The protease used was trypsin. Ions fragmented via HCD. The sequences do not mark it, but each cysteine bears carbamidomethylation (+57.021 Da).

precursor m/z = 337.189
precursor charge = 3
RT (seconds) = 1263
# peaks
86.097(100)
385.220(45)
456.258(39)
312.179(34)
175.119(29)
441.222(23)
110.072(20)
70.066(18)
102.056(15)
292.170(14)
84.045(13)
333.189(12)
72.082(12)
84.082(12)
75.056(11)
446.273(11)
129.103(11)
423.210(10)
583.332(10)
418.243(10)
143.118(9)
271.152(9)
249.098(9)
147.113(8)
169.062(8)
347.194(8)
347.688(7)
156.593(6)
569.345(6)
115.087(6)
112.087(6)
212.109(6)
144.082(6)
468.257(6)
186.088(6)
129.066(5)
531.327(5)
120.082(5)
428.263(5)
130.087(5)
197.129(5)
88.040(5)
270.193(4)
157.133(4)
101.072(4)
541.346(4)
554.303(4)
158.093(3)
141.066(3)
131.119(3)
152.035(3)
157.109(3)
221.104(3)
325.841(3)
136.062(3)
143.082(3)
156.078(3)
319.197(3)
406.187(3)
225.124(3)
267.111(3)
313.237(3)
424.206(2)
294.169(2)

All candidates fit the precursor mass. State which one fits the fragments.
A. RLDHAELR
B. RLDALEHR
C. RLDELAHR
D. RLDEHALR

Answer: B
b and y ions matched in the spectrum: 3 for A, 9 for B, 5 for C and 3 for D.

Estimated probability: 99%
Peak labels: 84.045 = immonium E-H2O | 86.097 = immonium L/I | 88.040 = immonium D | 102.056 = immonium E | 110.072 = immonium H | 112.087 = immonium R-NH3 | 156.593 = y2 2+ | 157.109 = y1-H2O | 158.093 = y1-NH3 | 175.119 = y1 | 212.109 = y3-H2O 2+ | 249.098 = int(EH-H2O) | 267.111 = int(EH) | 270.193 = b2 | 294.169 = y2-H2O | 312.179 = y2 | 385.220 = b3 | 423.210 = y3-H2O | 428.263 = a4 | 441.222 = y3 | 456.258 = b4 | 541.346 = a5 | 554.303 = y4 | 569.345 = b5